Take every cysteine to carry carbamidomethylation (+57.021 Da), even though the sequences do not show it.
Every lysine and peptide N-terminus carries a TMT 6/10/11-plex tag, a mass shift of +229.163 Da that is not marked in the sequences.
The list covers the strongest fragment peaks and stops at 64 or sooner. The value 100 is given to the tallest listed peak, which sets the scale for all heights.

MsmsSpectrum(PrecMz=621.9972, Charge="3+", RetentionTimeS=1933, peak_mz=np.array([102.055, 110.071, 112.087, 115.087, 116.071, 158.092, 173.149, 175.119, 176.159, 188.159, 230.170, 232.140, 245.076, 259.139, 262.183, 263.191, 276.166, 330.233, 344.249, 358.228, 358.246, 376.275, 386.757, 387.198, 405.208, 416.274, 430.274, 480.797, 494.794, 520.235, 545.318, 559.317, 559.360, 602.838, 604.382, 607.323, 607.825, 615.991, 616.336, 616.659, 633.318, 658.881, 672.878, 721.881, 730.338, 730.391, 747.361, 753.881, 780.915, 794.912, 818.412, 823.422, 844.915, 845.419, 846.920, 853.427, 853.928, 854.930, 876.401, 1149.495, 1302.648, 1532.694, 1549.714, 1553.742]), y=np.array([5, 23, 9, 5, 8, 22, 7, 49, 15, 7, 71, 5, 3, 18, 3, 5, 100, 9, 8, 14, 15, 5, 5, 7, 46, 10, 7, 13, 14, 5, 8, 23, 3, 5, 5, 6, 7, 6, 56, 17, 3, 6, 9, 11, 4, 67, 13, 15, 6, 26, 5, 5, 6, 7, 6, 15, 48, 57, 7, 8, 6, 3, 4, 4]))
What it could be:
  QKGSEENLDETR, 99%
Molecular formula: C71[13C]8H132N20[15N]2O29; Mass error: -2.2 ppm; Cleavages seen: 11 of 11; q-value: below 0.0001; Protein match: Alpha-adducin (Add1, Q9QYC0); Taxon: Mus musculus; Measured neutral mass: 1862.970 Da; Order not fixed by the main ion series: none
Interpreted peaks:
* 102.055 = immonium E
* 112.087 = immonium R-NH3
* 158.092 = y1-NH3
* 175.119 = y1
* 230.170 = whole tag
* 245.076 = DE internal
* 259.139 = y2-NH3
* 276.166 = y2
* 330.233 = a1
* 358.228 = b1
* 358.246 = b2 2+
* 386.757 = b3 2+
* 387.198 = y3-H2O
* 405.208 = y3
* 430.274 = b4 2+
* 494.794 = b5 2+
* 520.235 = y4
* 559.317 = b6 2+
* 607.825 = b7-NH3 2+
* 615.991 = precursor-H2O 3+
* 616.336 = b7 2+
* 633.318 = y5
* 672.878 = b8 2+
* 721.881 = b9-NH3 2+
* 730.338 = y6-NH3
* 730.391 = b9 2+
* 747.361 = y6
* 753.881 = y11 2+
* 794.912 = b10 2+
* 876.401 = y7
* 1149.495 = y10

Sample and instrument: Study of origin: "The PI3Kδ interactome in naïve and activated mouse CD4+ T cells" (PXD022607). The sample is from Mus musculus. Sample details: material: CD4+ T cell blasts; extract: streptavidin affinity purification; mixed: p110δ-AviTag vs control pull-down, unstimulated vs TCR-stimulated. The peptides result from digestion with trypsin. Precursors were fragmented using HCD; instrument: Q Exactive Plus.